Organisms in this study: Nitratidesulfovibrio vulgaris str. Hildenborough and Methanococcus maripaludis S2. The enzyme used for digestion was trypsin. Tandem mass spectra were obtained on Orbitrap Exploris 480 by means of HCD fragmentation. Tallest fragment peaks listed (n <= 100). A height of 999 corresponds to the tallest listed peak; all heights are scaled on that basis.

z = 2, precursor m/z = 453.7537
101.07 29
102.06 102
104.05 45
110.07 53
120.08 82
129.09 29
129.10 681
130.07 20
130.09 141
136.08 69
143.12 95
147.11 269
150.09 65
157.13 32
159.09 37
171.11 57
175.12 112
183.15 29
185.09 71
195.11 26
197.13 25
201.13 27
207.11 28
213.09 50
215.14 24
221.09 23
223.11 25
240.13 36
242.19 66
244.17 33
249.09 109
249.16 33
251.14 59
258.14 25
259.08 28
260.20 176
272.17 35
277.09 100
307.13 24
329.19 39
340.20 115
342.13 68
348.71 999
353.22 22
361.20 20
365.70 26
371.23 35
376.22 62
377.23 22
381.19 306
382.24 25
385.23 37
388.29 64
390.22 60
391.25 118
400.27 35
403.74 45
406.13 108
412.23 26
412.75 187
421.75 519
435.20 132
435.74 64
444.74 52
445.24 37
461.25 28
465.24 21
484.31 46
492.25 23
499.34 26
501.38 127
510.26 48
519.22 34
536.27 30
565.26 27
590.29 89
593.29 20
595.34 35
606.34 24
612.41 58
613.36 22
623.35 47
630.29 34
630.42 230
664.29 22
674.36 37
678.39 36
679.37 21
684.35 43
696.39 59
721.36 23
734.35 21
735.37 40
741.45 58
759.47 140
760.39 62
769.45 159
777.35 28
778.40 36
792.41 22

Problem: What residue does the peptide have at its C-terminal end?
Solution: K = lysine.

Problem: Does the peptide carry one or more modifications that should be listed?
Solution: Yes. Reportable: oxidation on M1.

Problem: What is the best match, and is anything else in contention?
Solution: M[+15.9949]EELKLK
ID confidence: 0.99
Could also be: none found

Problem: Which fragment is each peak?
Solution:
imm(E): 102.06
imm(M): 104.05
y1-18: 129.10
y1-17: 130.09
y1: 147.11
b2-64: 213.09
y2-18: 242.19
a2: 249.09
b2-18: 259.08
y2: 260.20
b2: 277.09
b3-64: 342.13
y6-18^2: 371.23
y3: 388.29
b3: 406.13
prec-64^2: 421.75
prec-18^2: 444.74
prec-17^2: 445.24
int ELKL: 484.31
y4: 501.38
b4: 519.22
y5-18: 612.41
b5-17: 630.29
y5: 630.42
b6-64: 696.39
y6-18: 741.45
y6: 759.47
b6: 760.39

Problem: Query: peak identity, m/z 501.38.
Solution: The peak at m/z 501.38 belongs to y4, i.e. the last 4 residues (LKLK), charge 1+.

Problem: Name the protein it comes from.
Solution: Heavy-metal transport ATPase related protein (MMP1164, Q6LY29, Methanococcus maripaludis), residues 5 to 11.